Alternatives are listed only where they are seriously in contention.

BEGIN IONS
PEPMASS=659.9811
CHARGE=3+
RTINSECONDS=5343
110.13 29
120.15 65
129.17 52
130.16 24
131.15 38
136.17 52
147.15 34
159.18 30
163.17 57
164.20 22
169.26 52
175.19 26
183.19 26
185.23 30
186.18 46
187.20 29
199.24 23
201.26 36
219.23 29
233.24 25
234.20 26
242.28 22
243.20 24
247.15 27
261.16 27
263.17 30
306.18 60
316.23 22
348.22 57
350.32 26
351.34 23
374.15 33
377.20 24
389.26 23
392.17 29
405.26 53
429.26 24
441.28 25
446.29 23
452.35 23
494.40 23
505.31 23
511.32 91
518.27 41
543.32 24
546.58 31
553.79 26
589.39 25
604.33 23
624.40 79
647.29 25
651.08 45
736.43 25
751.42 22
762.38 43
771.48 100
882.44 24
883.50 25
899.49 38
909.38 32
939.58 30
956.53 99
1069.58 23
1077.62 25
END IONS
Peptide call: SAM[Oxidation]VLEDM[Oxidation]IGQFLYNSK
Chance of being right: 99%
Mods: oxidation on M3 and oxidation on M8 | Monoisotopic mass: 1976.9224 Da | Precursor mass error: -0.4 ppm | Explained intensity: 50% | Bonds covered: 15 of 16 | Neutral mass: 1976.921 Da
Assigned peaks: [(771.48, "y6"), (956.53, "y8"), (511.32, "y4"), (624.40, "y5"), (120.15, "imm. F"), (306.18, "b3"), (348.22, "y3"), (405.26, "b4"), (129.17, "y1-H2O"), (136.17, "imm. Y"), (762.38, "b7"), (518.27, "b5"), (131.15, "a2"), (899.49, "y7"), (147.15, "y1"), (909.38, "b8"), (159.18, "b2"), (234.20, "y2"), (647.29, "b6"), (377.20, "a4"), (882.44, "y7-NH3"), (1069.58, "y9"), (446.29, "b8-H2O^2+"), (604.33, "b11^2+")]

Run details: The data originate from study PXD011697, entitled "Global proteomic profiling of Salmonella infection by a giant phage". The sample material stems from Salmonella phage SPN3US. Sample details: material: cells; medium: M9CA medium with glucose. Digested with trypsin. Measured on Orbitrap Fusion Lumos. Fragment masses are of low resolution, good to about 0.5 m/z.